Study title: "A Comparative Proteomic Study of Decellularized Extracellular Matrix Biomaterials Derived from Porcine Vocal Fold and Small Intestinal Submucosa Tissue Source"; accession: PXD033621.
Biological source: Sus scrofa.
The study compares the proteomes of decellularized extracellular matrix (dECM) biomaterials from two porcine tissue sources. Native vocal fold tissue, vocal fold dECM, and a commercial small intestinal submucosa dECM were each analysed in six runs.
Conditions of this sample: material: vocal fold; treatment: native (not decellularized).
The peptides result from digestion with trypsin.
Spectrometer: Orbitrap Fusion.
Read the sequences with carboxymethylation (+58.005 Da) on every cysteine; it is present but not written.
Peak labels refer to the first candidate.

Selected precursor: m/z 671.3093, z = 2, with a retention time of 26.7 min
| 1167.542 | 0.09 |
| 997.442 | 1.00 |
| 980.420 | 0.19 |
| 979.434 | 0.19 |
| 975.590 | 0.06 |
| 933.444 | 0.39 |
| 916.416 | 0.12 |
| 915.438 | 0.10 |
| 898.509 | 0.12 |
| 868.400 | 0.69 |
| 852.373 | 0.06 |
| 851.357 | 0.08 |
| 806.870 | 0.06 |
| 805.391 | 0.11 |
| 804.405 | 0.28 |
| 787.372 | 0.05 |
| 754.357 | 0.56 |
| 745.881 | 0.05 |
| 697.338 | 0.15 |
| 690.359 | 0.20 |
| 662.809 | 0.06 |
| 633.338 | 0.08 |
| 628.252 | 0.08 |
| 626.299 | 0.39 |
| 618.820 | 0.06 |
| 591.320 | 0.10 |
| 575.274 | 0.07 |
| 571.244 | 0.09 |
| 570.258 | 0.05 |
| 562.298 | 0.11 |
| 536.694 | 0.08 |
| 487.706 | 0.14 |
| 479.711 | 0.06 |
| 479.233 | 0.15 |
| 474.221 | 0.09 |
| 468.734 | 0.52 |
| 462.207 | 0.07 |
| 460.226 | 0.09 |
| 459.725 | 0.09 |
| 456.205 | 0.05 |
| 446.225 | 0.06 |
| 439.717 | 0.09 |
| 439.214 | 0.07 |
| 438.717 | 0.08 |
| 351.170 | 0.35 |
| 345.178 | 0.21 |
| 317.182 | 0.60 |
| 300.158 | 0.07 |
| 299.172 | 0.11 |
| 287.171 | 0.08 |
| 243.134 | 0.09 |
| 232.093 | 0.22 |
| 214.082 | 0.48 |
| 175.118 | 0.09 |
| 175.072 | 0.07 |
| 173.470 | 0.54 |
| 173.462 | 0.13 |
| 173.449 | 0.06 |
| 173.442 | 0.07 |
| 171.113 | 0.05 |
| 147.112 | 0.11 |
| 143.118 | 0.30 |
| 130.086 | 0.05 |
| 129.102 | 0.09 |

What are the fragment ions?
147.11 (y1), 351.17 (y3), 479.23 (y4), 626.30 (y5), 697.34 (y6), 754.36 (y7), 868.40 (y8), 997.44 (y9), 1167.54 (y11), 175.07 (b2), 232.09 (b3), 345.18 (b4), 474.22 (b5), 129.10 (y1-18), 130.09 (y1-17), 287.17 (y3-64), 462.21 (y4-17), 562.30 (y5-64), 633.34 (y6-64), 690.36 (y7-64), 804.41 (y8-64), 933.44 (y9-64), 979.43 (y9-18), 980.42 (y9-17), 575.27 (y11-18^2), 214.08 (b3-18), 456.21 (b5-18), 570.26 (b6-18), 628.25 (b7-17), 317.18 (a4), 446.23 (a5), 143.12 (GI-28 internal), 171.11 (GI internal), 243.13 (IE internal), 300.16 (GIE internal)

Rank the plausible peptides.
SSGIENGAFQGM(+15.99)K (prob. 99%)

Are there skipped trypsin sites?
Zero.